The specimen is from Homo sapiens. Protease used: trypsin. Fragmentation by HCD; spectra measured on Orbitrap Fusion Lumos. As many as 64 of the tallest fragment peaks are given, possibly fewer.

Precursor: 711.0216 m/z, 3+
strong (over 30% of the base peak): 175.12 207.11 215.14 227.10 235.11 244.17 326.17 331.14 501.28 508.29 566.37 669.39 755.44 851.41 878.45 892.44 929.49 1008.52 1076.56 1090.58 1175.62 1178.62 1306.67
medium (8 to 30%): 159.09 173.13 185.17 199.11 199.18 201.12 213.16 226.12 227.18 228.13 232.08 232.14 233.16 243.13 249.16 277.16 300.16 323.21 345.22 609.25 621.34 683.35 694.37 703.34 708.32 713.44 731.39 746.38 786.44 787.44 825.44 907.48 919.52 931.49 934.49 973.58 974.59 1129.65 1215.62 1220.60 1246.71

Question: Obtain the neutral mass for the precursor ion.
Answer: 2130.043 Da, which is the difference m/z − 1.00728 multiplied by 3.

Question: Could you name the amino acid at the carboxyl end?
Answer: Arginine (R)

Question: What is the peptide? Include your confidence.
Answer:
  SFIPDQHMVFC[+71.0371]PEQLLR (prob. 0.90)

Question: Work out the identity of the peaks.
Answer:
175.12,y(1)
207.11,a(2)
235.11,b(2)
326.17,IPD internal
609.25,PDQHM internal
708.32,PDQHMV internal
755.44,y(6)
892.44,y(14)^2
929.49,y(7)
1076.56,y(8)
1175.62,y(9)
1306.67,y(10)

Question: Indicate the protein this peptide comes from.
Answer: Autophagy-related protein 9A (ATG9A, Q7Z3C6), residues 423 to 439.